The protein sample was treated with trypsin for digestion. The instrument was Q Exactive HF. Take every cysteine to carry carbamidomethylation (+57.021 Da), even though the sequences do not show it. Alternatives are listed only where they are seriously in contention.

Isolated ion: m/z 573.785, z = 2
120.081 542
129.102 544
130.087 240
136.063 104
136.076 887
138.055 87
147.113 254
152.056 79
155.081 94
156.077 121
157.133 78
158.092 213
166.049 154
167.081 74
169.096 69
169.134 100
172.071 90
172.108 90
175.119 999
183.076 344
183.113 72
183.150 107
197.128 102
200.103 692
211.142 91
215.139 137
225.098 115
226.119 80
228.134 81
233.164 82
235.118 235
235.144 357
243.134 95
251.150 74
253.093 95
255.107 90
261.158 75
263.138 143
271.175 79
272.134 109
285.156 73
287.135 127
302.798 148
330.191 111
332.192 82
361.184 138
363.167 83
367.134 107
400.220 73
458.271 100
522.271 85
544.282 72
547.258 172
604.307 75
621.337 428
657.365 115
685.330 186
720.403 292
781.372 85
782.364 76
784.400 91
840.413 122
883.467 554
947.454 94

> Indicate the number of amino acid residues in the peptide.
Residue count: 9.

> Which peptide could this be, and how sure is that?
AQYVYSM[Oxidation]LR
Est. probability: 99%

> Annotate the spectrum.
y1 (175.119), y4 (522.271), y5 (685.330), y6 (784.400), y7 (947.454), b2 (200.103), b3 (363.167), y1-17 (158.092), y2-17 (271.175), y4-64 (458.271), y5-64 (621.337), y6-64 (720.403), y7-64 (883.467), b2-17 (183.076), a2 (172.108), Y immonium (136.076)

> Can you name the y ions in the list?
y1, y4, y5, y6 and y7.

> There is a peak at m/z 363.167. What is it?
You are looking at b3 at m/z 363.167, which corresponds to the first 3 residues (AQY), charge 1+.

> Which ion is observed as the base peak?
The peak at m/z 175.119 is assigned to y1, which represents the last residue (R), charge 1+.